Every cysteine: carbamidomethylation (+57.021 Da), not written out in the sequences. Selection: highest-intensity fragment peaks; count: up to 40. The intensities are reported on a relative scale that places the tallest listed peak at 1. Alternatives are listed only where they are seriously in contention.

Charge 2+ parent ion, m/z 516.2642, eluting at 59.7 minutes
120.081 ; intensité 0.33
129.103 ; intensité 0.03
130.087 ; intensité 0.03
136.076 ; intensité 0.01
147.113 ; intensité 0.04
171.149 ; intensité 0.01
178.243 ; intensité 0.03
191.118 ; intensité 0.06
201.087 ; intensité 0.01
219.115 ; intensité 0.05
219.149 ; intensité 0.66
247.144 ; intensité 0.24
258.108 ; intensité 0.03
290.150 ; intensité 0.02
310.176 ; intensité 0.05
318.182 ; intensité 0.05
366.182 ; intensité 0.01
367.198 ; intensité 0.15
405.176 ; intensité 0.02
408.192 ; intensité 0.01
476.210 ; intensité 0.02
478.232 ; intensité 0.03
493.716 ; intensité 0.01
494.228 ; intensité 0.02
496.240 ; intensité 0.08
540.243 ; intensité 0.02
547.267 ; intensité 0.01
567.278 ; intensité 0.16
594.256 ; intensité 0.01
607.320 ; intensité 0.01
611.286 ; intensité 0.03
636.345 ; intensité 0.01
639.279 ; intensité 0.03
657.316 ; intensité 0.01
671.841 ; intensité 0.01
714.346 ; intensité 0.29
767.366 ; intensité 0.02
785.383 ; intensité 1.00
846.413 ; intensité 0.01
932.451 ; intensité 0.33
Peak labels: imm. F (120.081), y1-H2O (129.103), y1-NH3 (130.087), imm. Y (136.076), y1 (147.113), FA-CO internal (191.118), AE internal (201.087), FA internal (219.115), a2 (219.149), b2 (247.144), AEG internal (258.108), AFA internal (290.150), y2 (310.176), b3 (318.182), FAF internal (366.182), y3 (367.198), FAEG internal (405.176), y4-H2O (478.232), y4 (496.240), y5 (567.278), y6 (714.346), y7-H2O (767.366), y7 (785.383), y8 (932.451)
Matches: {"VFAFAEGYK": "99%"}
Mods: none
Molecular formula: C51H70N10O13
Mass error: +1.4 ppm
Backbone bonds with an ion: 8 of 8
Neutral mass: 1030.514 Da
Residues the ladder does not order: none

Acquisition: Taxon: Moorella thermoacetica ATCC 39073. Proteins extracted with 1% SDS and 8 M urea, sonicated, trypsin digested, C18 spin column cleanup; EASY-nano-LC 1200 coupled to Orbitrap Fusion Lumos, DDA, label-free. The proteins were cleaved with trypsin. Spectra were recorded on Orbitrap Fusion Lumos using HCD fragmentation.